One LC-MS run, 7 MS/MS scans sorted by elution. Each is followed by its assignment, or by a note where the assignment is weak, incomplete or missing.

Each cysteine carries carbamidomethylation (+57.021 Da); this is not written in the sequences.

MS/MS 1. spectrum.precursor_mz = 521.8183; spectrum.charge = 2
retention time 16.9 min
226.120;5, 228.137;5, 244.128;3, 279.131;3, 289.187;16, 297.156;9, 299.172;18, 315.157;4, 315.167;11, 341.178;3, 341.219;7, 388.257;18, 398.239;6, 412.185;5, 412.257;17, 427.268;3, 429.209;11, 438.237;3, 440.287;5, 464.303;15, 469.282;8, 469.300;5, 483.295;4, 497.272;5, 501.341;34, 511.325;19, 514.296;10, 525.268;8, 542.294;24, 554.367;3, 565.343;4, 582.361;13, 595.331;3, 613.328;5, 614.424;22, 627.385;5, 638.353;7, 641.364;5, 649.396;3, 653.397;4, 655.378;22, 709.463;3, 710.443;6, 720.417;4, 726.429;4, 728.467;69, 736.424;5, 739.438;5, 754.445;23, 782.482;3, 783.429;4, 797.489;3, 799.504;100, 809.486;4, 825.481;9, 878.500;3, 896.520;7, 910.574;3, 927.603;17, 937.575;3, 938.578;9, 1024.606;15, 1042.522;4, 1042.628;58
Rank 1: DKANIIVAAK
Chance of being right: 0.99
Formula: C46H83N13O14
Monoisotopic mass: 1041.6182 Da
Intensity explained: 76%
Observed mass: 1041.622 Da
Peak identities:
| m/z | ion |
|---|---|
| 226.120 | b2-H2O |
| 244.128 | b2 |
| 289.187 | y3 |
| 297.156 | b3-H2O |
| 299.172 | int ANI |
| 315.167 | b3 |
| 341.219 | int NII |
| 388.257 | y4 |
| 412.185 | b4-NH3 |
| 412.257 | int ANII |
| 427.268 | int KANI |
| 429.209 | b4 |
| 440.287 | int NIIV |
| 464.303 | y9^2+ |
| 501.341 | y5 |
| 514.296 | a5 |
| 525.268 | b5-NH3 |
| 542.294 | b5 |
| 614.424 | y6 |
| 627.385 | a6 |
| 638.353 | b6-NH3 |
| 655.378 | b6 |
| 728.467 | y7 |
| 754.445 | b7 |
| 782.482 | y8-NH3 |
| 797.489 | a8 |
| 799.504 | y8 |
| 825.481 | b8 |
| 896.520 | b9 |
| 910.574 | y9-NH3 |
| 927.603 | y9 |
| 1042.628 | precursor |

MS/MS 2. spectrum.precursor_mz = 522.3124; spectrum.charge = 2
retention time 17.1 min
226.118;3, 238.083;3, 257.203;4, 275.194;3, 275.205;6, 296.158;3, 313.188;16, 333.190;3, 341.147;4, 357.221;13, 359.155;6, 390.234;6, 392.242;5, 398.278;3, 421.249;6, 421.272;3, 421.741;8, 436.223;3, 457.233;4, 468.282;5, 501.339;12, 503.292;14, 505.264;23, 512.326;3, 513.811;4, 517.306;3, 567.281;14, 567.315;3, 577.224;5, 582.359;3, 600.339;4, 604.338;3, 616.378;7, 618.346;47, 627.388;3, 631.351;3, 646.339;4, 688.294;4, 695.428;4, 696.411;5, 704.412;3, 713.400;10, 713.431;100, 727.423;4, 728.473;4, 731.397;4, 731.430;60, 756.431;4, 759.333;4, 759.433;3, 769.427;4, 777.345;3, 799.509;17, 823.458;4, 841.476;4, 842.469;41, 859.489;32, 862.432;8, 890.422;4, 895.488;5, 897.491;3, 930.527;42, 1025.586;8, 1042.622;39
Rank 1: LAQLIDDKK
Chance of being right: 0.99
Formula: C46H82N12O15
Monoisotopic mass: 1042.6023 Da
Intensity explained: 60%
Observed mass: 1042.610 Da
Peak identities:
| m/z | ion |
|---|---|
| 275.205 | y2 |
| 296.158 | b3-NH3 |
| 313.188 | b3 |
| 359.155 | int DDK |
| 390.234 | y3 |
| 421.249 | y7-H2O^2+ |
| 421.741 | y7-NH3^2+ |
| 457.233 | int LIDD |
| 505.264 | y4 |
| 600.339 | y5-H2O |
| 618.346 | y5 |
| 713.431 | y6-H2O |
| 731.430 | y6 |
| 841.476 | y7-H2O |
| 842.469 | y7-NH3 |
| 859.489 | y7 |
| 897.491 | b8 |
| 930.527 | y8 |

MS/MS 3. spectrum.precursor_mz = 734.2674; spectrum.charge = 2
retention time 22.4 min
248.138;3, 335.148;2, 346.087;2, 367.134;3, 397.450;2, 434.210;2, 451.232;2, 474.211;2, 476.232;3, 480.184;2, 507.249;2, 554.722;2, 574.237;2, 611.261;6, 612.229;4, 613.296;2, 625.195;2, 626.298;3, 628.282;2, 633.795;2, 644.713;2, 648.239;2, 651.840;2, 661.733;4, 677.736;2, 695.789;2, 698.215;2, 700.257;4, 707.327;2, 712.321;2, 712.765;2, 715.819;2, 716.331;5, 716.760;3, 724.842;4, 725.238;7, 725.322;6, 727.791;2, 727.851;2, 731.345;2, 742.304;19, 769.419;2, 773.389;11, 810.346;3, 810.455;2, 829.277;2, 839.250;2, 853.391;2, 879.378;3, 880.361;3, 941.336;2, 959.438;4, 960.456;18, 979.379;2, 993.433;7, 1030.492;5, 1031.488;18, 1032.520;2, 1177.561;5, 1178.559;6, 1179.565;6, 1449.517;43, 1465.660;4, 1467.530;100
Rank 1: EDDDNHMEFCR
Chance of being right: 0.70
Observed mass: 1466.520 Da
Peak identities:
| m/z | ion |
|---|---|
| 335.148 | y2 |
| 554.722 | y8^2+ |
| 611.261 | y4 |
| 612.229 | y9^2+ |
| 742.304 | y5 |
| 839.250 | b7-H2O |
| 1467.530 | precursor |

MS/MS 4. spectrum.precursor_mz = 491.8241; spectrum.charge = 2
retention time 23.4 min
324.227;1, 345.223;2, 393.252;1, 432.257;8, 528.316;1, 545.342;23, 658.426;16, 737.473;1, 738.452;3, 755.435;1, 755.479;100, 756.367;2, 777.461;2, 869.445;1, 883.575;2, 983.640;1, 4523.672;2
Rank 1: VKPLLSVAR
Chance of being right: 0.99
Formula: C45H83N13O11
Monoisotopic mass: 981.6335 Da
Intensity explained: 93%
Observed mass: 981.634 Da
Peak identities:
| m/z | ion |
|---|---|
| 324.227 | int PLL |
| 345.223 | y3 |
| 432.257 | y4 |
| 528.316 | y5-NH3 |
| 545.342 | y5 |
| 658.426 | y6 |
| 737.473 | y7-H2O |
| 738.452 | y7-NH3 |
| 755.479 | y7 |
| 883.575 | y8 |

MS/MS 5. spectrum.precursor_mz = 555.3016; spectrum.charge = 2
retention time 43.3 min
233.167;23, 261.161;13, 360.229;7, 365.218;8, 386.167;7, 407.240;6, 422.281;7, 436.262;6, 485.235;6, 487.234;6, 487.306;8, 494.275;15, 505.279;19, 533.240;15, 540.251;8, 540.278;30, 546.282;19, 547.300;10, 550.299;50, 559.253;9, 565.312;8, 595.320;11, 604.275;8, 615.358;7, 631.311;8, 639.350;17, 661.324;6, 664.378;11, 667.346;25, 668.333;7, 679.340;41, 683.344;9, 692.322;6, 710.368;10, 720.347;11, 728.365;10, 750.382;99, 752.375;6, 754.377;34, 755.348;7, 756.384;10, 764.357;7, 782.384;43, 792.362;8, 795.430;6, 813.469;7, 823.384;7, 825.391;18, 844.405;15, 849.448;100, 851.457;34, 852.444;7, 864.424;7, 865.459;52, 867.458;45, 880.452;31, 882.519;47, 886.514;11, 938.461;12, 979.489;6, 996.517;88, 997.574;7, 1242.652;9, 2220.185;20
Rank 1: IFVAENAAFK
Chance of being right: 0.99
Formula: C53H80N12O14
Monoisotopic mass: 1108.5917 Da
Intensity explained: 38%
Observed mass: 1108.589 Da
Peak identities:
| m/z | ion |
|---|---|
| 233.167 | a2 |
| 261.161 | b2 |
| 360.229 | b3 |
| 365.218 | y3 |
| 386.167 | int AENA |
| 436.262 | y4 |
| 550.299 | y5 |
| 661.324 | y6-H2O |
| 679.340 | y6 |
| 728.365 | b7-NH3 |
| 750.382 | y7 |
| 849.448 | y8 |
| 979.489 | y9-NH3 |
| 996.517 | y9 |

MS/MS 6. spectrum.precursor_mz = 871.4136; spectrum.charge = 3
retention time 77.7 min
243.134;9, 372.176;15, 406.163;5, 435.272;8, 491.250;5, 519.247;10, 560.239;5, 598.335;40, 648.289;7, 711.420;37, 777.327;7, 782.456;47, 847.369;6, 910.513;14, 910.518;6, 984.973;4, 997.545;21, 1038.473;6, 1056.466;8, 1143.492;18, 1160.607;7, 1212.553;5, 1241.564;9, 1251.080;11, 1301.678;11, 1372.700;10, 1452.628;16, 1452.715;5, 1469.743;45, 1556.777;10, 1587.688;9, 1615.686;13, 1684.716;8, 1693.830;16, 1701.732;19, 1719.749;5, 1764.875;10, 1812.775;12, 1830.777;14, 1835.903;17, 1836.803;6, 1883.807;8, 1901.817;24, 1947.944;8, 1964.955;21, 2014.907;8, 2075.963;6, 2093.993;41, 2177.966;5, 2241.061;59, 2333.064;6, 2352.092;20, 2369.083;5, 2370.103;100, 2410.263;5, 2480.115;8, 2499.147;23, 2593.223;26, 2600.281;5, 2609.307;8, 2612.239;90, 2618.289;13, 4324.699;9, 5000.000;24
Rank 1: none found
Observed mass: 2611.219 Da

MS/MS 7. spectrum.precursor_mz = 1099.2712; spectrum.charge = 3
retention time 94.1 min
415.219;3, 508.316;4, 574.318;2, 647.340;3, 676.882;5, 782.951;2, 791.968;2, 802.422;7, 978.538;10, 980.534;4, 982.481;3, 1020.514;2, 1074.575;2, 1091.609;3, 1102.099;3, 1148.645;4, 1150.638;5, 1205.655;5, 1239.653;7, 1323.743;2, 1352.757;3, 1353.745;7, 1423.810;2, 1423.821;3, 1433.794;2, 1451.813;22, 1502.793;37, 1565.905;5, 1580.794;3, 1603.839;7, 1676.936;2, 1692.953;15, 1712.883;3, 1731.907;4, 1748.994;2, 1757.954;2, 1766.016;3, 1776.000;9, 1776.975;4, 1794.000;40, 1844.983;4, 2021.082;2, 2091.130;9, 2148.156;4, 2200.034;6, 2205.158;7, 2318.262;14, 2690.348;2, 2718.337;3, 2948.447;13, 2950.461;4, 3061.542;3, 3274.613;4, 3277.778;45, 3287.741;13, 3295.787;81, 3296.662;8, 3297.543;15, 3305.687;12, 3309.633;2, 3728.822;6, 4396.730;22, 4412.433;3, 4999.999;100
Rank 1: ALDILKLTLDENYTKVITCLNNISLVYR
Chance of being right: 0.55
Observed mass: 3294.792 Da
Peak identities:
| m/z | ion |
|---|---|
| 802.422 | b14^2+ |
| 978.538 | y8 |
| 1074.575 | y9-NH3 |
| 1091.609 | y9 |
| 1502.793 | b13 |
| 1603.839 | b14 |
| 2205.158 | b19 |
| 2318.262 | b20 |

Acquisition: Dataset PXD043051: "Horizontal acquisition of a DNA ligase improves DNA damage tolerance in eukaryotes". Taxon: Adineta vaga. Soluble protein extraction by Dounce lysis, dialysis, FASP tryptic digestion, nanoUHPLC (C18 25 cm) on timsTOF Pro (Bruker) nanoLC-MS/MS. Sample conditions: material: whole animal soluble protein extract. Enzyme used for proteolysis: trypsin. Source instrument: timsTOF Pro.